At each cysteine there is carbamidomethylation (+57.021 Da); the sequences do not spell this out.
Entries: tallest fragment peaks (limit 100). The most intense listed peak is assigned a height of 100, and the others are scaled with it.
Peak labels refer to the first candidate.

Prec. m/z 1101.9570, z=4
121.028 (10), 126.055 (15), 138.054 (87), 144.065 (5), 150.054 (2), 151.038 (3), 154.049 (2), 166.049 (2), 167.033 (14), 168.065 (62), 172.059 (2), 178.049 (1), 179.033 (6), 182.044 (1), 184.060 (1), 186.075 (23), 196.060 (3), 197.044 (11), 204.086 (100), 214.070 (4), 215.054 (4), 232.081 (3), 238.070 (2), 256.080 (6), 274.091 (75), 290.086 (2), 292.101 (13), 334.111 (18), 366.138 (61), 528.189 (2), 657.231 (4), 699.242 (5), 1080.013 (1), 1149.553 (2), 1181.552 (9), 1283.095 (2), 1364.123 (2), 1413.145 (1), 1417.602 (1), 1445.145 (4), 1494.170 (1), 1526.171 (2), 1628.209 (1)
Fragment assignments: none
Proposed peptide: no confident match
Neutral mass: 4403.799 Da

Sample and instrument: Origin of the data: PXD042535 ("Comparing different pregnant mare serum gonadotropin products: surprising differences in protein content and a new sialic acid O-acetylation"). The origin of the sample is Equus caballus. 50 µg of each product digested by modified FASP (3K MWCO filter, DTT reduction, iodoacetamide alkylation) with trypsin or GluC for 16 h, C18 ZipTip desalting; LC-MS/MS on Q Exactive. Experimental condition: material: pregnant mare serum gonadotropin product; product: company A. Digestion of the proteins employed trypsin. Instrument = Q Exactive.